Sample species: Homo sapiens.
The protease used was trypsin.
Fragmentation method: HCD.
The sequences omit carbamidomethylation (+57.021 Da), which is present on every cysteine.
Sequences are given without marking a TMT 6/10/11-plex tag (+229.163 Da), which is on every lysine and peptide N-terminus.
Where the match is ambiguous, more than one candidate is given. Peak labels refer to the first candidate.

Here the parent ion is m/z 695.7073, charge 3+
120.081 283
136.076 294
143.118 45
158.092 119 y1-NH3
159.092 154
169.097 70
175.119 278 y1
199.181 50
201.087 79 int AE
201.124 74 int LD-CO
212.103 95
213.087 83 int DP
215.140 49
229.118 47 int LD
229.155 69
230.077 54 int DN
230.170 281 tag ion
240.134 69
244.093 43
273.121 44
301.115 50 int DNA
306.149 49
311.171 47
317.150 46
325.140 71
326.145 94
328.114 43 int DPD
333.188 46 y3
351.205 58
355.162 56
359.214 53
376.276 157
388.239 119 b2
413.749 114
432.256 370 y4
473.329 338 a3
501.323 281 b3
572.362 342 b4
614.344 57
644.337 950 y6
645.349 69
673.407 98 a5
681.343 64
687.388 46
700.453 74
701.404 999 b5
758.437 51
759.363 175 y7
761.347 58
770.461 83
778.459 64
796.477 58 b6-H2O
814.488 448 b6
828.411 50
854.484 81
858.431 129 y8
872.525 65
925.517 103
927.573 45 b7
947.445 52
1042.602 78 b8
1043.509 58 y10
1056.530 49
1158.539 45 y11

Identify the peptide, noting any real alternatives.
{"SAIAELLDNAVDPDVSAR": 0.99}

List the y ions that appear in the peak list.
y1, y3, y4, y6, y7, y8, y10 and y11.

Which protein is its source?
MORC family CW-type zinc finger protein 4 (MORC4, Q8TE76), residues 52 to 69.

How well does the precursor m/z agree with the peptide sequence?
The deviation from the calculated m/z of 695.7057 is +2.3 ppm.

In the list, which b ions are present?
b2, b3, b4, b5, b6, b7 and b8.